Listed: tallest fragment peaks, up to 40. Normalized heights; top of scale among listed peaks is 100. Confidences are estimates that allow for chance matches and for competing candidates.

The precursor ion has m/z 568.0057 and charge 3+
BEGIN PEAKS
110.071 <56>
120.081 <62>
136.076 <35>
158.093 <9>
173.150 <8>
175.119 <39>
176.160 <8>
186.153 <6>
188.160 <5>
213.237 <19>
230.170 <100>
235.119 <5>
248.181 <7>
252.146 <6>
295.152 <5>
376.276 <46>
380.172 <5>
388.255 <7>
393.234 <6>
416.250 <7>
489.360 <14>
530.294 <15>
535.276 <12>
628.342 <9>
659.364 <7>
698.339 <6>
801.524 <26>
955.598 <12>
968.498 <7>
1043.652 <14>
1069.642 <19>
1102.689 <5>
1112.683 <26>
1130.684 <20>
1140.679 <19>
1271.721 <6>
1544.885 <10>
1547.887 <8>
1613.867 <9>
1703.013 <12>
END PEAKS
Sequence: (+229.16)-VK(+229.16)DLESLFHR [high]
Modified residues: a TMT 6/10/11-plex tag on the N-terminus and a TMT 6/10/11-plex tag on K2; Theoretical neutral mass: 1700.9979 Da; Intensity explained: 53%; Protein match: Lamin-B2 (LMNB2, Q03252); Organism: Homo sapiens
Peak annotations: {"imm H": 110.07, "imm F": 120.08, "y1-NH3": 158.09, "y1": 175.12, "whole tag": 230.17, "y2-NH3": 295.15, "y5": 659.36, "b3": 801.52, "b5": 1043.65, "a6": 1102.69, "b6-H2O": 1112.68, "b6": 1130.68}

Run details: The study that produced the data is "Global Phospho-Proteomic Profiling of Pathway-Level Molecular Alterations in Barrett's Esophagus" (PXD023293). Sample from Homo sapiens. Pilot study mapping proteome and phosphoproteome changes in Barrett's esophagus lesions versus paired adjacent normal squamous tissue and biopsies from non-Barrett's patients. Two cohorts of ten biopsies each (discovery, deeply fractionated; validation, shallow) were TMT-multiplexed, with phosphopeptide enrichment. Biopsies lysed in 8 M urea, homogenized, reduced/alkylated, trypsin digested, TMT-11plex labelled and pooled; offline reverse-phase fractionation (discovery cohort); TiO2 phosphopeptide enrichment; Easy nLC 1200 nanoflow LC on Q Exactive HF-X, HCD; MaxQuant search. Digestion of the proteins employed trypsin. MS/MS acquired on Q Exactive HF-X. Charge deconvolution was applied to those fragments whose charge was readable.